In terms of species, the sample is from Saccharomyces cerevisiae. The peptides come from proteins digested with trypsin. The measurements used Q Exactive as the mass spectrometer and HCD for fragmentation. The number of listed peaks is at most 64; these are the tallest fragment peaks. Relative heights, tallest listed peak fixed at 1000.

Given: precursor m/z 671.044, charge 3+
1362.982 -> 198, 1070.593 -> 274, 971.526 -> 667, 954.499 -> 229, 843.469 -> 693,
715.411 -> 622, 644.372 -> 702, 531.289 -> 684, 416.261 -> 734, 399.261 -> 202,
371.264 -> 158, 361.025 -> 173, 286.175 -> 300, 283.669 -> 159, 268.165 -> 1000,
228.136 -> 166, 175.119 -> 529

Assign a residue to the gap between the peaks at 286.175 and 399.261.
The observed gap, 113.086, agrees with the residue mass of leucine or isoleucine (L/I), 113.084.

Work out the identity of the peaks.
175.119 (y1); 416.261 (y3); 531.289 (y4); 644.372 (y5); 715.411 (y6); 843.469 (y7); 971.526 (y8); 1070.593 (y9); 286.175 (b3); 399.261 (b4); 954.499 (y8-NH3); 268.165 (b3-H2O); 371.264 (a4); 228.136 (internal VQ)

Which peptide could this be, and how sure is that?
1. VSVIVGGESIVQQALDLQR, 0.99

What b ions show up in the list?
b3 and b4.